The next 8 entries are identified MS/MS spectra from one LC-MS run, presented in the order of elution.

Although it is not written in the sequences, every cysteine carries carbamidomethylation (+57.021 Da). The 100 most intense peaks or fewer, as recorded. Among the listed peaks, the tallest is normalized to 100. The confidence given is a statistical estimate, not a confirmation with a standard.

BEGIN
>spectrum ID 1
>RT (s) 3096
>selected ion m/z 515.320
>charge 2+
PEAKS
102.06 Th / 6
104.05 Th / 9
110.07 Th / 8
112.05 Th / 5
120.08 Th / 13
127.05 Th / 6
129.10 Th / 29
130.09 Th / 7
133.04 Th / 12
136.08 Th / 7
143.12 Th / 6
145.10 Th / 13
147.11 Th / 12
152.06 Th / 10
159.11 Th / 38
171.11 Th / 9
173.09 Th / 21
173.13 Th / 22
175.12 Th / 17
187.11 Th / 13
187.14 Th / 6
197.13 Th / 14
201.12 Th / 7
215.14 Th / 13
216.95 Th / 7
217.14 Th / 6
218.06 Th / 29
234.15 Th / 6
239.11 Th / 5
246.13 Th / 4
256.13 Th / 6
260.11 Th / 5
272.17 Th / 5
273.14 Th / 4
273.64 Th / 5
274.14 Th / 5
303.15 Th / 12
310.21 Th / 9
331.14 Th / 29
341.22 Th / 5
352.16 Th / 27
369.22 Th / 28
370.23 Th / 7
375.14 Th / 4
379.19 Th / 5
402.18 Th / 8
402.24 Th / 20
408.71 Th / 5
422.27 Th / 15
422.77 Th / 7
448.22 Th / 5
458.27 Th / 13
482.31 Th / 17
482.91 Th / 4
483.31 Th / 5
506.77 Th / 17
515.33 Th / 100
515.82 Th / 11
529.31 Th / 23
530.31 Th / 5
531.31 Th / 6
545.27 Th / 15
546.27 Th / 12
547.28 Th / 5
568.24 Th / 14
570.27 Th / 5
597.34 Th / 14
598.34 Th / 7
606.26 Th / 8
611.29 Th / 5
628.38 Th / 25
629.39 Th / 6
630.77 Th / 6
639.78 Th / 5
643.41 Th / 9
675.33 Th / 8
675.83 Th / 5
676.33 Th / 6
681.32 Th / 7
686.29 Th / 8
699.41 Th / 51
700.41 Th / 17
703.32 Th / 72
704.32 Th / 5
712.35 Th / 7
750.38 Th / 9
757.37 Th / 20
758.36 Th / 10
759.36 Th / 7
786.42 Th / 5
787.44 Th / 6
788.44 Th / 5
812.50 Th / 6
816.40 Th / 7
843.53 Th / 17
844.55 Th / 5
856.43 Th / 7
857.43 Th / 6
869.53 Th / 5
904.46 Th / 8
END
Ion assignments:
147.11,y1+ +K
234.15,y2+ +S
402.24,y4+ +PA
643.41,y6+ +KI
843.53,y8+ +SI
422.27,y8++
187.11,b2+ +SV
274.14,b3+ +S
129.10,y1-H2O+
130.09,y1-NH3+
256.13,b3-H2O+
159.11,a2+
422.77,y8++ M+1
Rank 1: SVSIKIPASK (prob. 0.90)
Cleavages seen: 6 of 9; Observed mass: 1028.625 Da

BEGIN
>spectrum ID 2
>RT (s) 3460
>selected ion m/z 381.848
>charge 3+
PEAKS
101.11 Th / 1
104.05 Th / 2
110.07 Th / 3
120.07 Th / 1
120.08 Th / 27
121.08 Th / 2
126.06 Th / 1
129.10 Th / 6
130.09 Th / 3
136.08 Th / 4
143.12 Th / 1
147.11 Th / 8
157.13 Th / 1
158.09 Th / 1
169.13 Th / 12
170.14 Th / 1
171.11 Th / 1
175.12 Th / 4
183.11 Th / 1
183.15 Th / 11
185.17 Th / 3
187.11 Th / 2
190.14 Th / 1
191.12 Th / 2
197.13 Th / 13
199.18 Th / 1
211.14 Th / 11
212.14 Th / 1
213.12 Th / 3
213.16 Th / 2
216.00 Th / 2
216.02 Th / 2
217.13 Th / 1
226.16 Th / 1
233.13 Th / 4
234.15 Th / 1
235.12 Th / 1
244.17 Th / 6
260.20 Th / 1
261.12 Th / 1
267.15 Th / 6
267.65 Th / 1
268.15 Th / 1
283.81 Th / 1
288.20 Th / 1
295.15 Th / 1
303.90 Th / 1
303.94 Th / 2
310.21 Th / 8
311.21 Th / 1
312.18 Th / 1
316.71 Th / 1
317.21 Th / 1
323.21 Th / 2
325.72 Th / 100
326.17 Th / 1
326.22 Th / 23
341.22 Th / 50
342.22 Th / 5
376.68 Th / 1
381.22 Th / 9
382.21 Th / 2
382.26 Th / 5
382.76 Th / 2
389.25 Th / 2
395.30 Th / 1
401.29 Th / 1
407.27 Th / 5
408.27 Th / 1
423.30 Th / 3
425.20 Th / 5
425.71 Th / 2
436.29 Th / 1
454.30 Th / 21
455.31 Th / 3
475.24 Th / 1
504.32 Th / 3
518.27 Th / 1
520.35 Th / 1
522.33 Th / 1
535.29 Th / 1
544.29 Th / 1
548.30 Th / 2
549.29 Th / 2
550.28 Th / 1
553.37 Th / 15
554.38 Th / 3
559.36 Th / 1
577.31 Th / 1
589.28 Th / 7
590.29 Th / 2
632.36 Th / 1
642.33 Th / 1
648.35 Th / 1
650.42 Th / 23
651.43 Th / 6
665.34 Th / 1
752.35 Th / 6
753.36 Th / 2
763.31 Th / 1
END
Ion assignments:
175.12,y1+ +R
312.18,y2+ +H
475.24,y3+ +Y
589.28,y4+ +N
752.35,y5+ +Y
376.68,y5++
425.20,y6++ +P
283.81,y6+++
295.15,b2+ +FF
158.09,y1-NH3+
267.15,a2+
110.07,H immonium
120.08,F immonium
136.08,Y immonium
121.08,F immonium M+1
268.15,a2+ M+1
425.71,y6++ M+1
590.29,y4+ M+1
753.36,y5+ M+1
Rank 1: FFPYNYHR (prob. 0.90)
Cleavages seen: 6 of 7; Observed mass: 1142.522 Da

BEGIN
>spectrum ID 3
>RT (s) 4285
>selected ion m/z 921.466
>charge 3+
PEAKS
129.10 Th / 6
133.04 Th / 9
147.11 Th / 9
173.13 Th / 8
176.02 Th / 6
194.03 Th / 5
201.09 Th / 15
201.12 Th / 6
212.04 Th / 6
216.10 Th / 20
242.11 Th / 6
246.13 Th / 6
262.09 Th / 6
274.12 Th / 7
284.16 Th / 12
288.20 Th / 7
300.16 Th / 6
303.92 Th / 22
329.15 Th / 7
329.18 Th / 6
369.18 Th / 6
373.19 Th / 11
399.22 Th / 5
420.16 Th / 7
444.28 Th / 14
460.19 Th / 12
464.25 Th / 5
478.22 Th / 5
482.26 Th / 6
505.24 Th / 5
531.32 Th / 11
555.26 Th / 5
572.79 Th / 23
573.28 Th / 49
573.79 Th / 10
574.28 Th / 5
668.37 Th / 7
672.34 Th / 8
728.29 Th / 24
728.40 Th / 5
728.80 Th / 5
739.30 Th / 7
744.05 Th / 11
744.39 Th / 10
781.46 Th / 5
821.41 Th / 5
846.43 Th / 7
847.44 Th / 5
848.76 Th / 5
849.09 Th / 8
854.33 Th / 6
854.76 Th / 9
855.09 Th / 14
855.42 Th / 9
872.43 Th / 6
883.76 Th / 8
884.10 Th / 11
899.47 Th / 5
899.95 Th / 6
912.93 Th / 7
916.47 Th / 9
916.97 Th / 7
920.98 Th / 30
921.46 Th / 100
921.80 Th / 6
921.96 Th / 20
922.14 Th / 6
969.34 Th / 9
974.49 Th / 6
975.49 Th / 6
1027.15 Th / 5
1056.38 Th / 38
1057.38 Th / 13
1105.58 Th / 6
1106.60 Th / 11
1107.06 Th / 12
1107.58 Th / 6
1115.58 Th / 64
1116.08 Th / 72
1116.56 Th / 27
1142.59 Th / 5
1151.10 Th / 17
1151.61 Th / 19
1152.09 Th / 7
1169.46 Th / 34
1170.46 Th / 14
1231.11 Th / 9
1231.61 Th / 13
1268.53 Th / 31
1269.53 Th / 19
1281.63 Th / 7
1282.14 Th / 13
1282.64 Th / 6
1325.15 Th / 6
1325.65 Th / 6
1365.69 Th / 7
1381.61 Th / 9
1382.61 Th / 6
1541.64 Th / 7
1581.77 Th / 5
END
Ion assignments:
147.11,y1+ +K
444.28,y4+ +PTV
531.32,y5+ +S
668.37,y6+ +H
781.46,y7+ +L
1581.77,y14+
916.47,y16++ +HI
1115.58,y20++
1151.10,y21++ +A
1231.11,y22++ +C
1281.63,y23++ +T
854.76,y23+++
1325.15,y24++ +S
883.76,y24+++
201.12,b2+ +IS
1116.56,b20++
129.10,y1-H2O+
1107.06,y20-NH3++
1142.59,y21-NH3++
284.16,b3-H2O+
173.13,a2+
329.15,internal-AEQ
399.22,internal-PSTL
420.16,internal-STCA
133.04,C(cam) immonium
855.09,y23+++ M+1
855.42,y23+++ M+2
884.10,y24+++ M+1
916.97,y16++ M+1
1116.08,y20++ M+1
1151.61,y21++ M+1
1231.61,y22++ M+1
1282.14,y23++ M+1
1282.64,y23++ M+2
1325.65,y24++ M+1
Rank 1: ISTCAPSTLHITQNAEQELHSPTVK (prob. 0.99)
Cleavages seen: 12 of 24; Observed mass: 2761.376 Da
Looks chimeric with: EAVCIVLSDDTCSDEK/2 at m/z 920.91, with b2+ 201.09, b3+ 300.16, b4+ 460.19, b6+ 672.34, y7+ 854.33, y8+ 969.34, y9+ 1056.38, y10+ 1169.46, y11+ 1268.53, y12+ 1381.61, y13+ 1541.64

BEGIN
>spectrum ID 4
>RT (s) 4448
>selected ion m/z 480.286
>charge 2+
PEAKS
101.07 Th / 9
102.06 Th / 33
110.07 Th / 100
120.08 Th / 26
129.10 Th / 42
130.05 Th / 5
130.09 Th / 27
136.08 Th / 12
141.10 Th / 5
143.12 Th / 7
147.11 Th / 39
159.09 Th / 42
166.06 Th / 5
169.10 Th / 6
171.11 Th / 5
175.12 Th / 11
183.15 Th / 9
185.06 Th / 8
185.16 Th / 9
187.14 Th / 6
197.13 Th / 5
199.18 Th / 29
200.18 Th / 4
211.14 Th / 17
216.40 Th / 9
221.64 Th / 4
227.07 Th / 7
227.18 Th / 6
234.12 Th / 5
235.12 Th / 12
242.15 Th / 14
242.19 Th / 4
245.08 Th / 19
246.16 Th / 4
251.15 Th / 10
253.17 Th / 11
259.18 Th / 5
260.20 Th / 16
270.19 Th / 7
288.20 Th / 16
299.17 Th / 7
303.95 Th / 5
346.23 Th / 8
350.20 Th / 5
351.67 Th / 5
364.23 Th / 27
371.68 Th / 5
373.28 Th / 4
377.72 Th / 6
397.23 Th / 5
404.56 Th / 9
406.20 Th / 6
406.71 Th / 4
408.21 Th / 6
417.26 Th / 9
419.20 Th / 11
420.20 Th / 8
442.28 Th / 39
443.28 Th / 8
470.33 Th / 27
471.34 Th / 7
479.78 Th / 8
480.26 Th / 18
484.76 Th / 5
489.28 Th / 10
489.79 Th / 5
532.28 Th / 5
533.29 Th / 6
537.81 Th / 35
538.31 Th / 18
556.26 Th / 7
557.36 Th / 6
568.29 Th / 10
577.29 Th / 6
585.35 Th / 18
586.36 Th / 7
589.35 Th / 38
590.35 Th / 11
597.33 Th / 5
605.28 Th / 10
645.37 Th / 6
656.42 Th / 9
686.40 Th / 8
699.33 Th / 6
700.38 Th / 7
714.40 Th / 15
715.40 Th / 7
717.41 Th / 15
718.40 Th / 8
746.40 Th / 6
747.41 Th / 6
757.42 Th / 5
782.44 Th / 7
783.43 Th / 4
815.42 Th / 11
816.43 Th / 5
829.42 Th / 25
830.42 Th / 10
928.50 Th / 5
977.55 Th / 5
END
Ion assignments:
147.11,y1+ +K
260.20,y2+ +L
373.28,y3+ +I
470.33,y4+ +P
242.15,b2+ +QL
700.38,b6+
129.10,y1-H2O+
130.09,y1-NH3+
242.19,y2-H2O+
101.07,a1+
471.34,y4+ M+1
Rank 1: QLTM[+15.9949]PILK (prob. 0.90)
Cleavages seen: 5 of 7; Observed mass: 958.557 Da

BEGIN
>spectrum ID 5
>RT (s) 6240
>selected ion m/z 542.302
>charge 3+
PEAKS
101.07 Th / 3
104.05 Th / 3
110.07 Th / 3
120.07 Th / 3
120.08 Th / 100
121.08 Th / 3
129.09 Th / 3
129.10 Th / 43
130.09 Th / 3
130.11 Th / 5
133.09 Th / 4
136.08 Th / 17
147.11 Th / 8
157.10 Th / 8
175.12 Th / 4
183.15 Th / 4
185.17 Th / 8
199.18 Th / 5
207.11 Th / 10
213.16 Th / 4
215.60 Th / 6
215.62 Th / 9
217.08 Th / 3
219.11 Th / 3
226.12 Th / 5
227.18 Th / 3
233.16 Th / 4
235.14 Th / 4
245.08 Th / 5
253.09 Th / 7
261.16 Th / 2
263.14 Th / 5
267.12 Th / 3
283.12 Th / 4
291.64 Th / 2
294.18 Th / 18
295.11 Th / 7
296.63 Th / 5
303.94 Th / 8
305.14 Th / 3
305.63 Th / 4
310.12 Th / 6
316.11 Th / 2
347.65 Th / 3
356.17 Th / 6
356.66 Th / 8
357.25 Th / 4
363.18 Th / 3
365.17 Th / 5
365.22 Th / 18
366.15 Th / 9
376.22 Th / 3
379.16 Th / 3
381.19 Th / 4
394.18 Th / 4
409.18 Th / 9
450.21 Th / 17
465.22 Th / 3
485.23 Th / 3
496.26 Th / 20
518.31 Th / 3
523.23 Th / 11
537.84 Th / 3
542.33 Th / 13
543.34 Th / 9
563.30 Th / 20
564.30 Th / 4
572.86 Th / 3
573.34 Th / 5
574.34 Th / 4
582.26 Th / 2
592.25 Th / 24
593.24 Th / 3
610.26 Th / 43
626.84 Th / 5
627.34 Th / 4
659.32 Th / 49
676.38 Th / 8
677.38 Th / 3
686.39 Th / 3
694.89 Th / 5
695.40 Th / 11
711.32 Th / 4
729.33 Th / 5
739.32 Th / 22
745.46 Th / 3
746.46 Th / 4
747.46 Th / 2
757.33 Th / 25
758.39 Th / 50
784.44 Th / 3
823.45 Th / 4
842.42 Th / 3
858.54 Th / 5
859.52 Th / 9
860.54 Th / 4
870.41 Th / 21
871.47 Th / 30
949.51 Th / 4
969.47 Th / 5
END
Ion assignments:
175.12,y1+ +R
363.18,y3+ +MG
450.21,y4+ +S
563.30,y5+ +L
676.38,y6+ +L
823.45,y7+ +F
949.51,b9+
784.44,b8-H2O+
207.11,a2+
226.12,internal-PGA
104.05,M immonium
120.08,F immonium
136.08,Y immonium
121.08,F immonium M+1
564.30,y5+ M+1
677.38,y6+ M+1
Rank 1: AYKPGALTFLLSMGR (prob. 0.99)
Cleavages seen: 6 of 14; Observed mass: 1623.884 Da

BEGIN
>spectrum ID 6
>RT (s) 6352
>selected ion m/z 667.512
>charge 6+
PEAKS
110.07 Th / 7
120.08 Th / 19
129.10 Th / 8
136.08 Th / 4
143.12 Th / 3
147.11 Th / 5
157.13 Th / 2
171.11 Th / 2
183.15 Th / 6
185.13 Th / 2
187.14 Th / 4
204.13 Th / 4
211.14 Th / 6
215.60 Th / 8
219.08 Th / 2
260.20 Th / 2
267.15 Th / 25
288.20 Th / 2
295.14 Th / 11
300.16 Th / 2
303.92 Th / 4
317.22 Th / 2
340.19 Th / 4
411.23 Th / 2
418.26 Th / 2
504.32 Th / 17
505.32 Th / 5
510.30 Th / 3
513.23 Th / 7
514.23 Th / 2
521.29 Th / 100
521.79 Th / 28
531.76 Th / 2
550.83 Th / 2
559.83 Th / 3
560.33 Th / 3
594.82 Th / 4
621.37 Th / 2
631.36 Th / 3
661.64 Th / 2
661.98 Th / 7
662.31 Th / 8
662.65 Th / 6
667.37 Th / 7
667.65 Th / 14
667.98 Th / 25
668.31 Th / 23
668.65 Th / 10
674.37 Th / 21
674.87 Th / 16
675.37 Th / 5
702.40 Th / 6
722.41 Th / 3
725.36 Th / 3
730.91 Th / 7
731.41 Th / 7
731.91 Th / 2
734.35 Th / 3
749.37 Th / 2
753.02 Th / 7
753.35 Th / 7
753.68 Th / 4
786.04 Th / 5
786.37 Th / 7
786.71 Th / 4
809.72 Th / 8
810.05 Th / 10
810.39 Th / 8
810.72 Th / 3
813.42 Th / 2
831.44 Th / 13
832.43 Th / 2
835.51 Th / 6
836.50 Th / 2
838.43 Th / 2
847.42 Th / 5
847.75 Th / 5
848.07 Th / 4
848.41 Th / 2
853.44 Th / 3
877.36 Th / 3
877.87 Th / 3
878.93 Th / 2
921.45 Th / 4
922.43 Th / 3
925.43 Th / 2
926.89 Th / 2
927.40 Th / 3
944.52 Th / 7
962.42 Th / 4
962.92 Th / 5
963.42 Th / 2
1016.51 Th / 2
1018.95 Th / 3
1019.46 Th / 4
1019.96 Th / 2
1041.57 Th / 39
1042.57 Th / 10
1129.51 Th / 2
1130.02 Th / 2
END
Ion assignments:
147.11,y1+ +K
260.20,y2+ +L
204.13,y3++ +F
504.32,y4+ +P
853.44,y7+ +FSD
1016.51,y8+ +Y
753.02,y19+++
786.04,y20+++ +V
809.72,y21+++ +A
847.42,y22+++ +I
722.41,b6+
835.51,b7+ +L
418.26,b7++
510.30,b9++ +PS
559.83,b10++ +V
674.37,b12++ +ND
730.91,b13++ +I
129.10,y1-H2O+
550.83,b10-H2O++
187.14,a2+
513.23,internal-PSVND
110.07,H immonium
120.08,F immonium
136.08,Y immonium
505.32,y4+ M+1
514.23,internal-PSVND M+1
560.33,b10++ M+1
674.87,b12++ M+1
675.37,b12++ M+2
731.41,b13++ M+1
731.91,b13++ M+2
786.37,y20+++ M+1
786.71,y20+++ M+2
810.05,y21+++ M+1
810.39,y21+++ M+2
810.72,y21+++ M+3
847.75,y22+++ M+1
Rank 1: TIKHELLPSVNDIIAVGPTHFYATNDHYFSDPFLK (prob. 0.99)
Cleavages seen: 15 of 34; Observed mass: 3999.028 Da
Looks chimeric with: FFPLEAWQIGK/2 at m/z 668.36, with b2+ 295.14, y3+ 317.22, y5+ 631.36, y6+ 702.40, y7+ 831.44, y8+ 944.52, y9+ 1041.57

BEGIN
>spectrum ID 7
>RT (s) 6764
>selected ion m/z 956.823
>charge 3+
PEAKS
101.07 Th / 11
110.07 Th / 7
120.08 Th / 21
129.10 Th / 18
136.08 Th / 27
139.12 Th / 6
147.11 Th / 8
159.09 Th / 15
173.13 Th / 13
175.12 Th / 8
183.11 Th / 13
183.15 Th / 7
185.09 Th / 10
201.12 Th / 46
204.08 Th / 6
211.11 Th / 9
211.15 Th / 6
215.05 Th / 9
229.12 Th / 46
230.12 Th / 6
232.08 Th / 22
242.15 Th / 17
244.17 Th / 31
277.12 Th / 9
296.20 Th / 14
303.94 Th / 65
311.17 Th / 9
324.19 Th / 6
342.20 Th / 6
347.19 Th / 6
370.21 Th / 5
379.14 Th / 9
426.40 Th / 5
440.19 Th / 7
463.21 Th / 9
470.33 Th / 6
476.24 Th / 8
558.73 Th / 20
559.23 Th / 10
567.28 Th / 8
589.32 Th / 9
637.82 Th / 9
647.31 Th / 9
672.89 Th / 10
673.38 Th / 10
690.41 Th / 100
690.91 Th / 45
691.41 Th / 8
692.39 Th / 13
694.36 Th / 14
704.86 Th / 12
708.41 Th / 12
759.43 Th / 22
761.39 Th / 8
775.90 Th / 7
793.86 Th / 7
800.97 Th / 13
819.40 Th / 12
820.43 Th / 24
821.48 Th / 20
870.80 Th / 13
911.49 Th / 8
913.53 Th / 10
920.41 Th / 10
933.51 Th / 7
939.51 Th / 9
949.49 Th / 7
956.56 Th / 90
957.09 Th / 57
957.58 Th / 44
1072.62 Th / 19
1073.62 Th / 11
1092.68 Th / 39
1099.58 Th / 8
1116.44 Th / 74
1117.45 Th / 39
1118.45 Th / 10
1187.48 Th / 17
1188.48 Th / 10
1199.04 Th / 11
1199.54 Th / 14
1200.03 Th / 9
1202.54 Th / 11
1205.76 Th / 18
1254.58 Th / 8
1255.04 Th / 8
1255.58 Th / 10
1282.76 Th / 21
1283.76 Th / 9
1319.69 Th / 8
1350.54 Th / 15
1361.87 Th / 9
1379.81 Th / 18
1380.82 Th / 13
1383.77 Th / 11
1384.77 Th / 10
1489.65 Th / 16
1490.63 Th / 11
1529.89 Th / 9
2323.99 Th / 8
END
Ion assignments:
147.11,y1+ +K
347.19,y3+ +AE
476.24,y4+ +E
589.32,y5+ +L
759.43,y7+ +GI
1072.62,y10+ +SIL
1282.76,y12+ +PI
1379.81,y13+ +P
690.41,y13++
232.08,b2+ +AC
379.14,b3+ +F
1489.65,b13+
793.86,b14++ +P
129.10,y1-H2O+
204.08,a2+
370.21,internal-KPSG
120.08,F immonium
136.08,Y immonium
690.91,y13++ M+1
691.41,y13++ M+2
1073.62,y10+ M+1
1283.76,y12+ M+1
Rank 1: ACFEYTAKPSGYNPPISILGILEAEK (prob. 0.90)
Cleavages seen: 10 of 25; Observed mass: 2867.447 Da

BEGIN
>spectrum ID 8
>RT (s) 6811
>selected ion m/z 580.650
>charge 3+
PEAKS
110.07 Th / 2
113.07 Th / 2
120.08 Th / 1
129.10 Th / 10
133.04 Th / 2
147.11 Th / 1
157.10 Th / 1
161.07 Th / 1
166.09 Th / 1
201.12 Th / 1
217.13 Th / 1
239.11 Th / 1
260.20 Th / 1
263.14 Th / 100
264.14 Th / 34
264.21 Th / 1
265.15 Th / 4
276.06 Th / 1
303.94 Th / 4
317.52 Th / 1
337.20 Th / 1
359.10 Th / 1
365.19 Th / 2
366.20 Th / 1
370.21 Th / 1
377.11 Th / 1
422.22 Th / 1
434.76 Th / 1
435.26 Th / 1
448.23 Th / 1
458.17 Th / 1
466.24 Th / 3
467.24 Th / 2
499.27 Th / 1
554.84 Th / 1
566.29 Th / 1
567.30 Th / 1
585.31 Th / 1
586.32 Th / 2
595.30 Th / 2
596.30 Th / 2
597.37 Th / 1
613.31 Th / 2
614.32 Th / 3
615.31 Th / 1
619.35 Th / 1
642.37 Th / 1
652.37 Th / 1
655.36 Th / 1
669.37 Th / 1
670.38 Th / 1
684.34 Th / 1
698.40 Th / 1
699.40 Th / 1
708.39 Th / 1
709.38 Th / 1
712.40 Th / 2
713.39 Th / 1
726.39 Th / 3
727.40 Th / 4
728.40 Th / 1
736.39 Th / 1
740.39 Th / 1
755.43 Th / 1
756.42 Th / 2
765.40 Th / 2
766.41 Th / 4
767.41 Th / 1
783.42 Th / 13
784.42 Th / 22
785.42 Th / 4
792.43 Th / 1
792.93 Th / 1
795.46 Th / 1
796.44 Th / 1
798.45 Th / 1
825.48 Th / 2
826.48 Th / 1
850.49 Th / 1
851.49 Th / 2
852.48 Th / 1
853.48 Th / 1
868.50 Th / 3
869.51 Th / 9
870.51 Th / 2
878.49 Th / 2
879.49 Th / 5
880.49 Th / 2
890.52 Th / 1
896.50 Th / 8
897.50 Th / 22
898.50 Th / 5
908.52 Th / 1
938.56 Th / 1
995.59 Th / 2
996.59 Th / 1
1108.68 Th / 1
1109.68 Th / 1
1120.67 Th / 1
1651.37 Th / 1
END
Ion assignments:
147.11,y1+ +K
260.20,y2+ +I
597.37,y5+ +SHL
712.40,y6+ +D
825.48,y7+ +L
938.56,y8+ +L
995.59,y9+ +G
1108.68,y10+ +L
554.84,y10++
792.43,y14++
157.10,b2+ +GV
684.34,b13++
783.42,y14-H2O++
129.10,a2+
110.07,H immonium
133.04,C(cam) immonium
792.93,y14++ M+1
826.48,y7+ M+1
996.59,y9+ M+1
1109.68,y10+ M+1
Rank 1: GVCDTVLGLLDSHLIK (prob. 0.90)
Cleavages seen: 10 of 15; Observed mass: 1738.928 Da

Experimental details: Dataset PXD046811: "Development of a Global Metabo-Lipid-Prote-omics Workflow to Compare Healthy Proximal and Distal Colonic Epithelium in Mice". The sample derives from Mus musculus. Experimental condition: genotype: wild type; health: healthy. Protease: trypsin. Note that the data were acquired on Q Exactive HF-X with HCD fragmentation.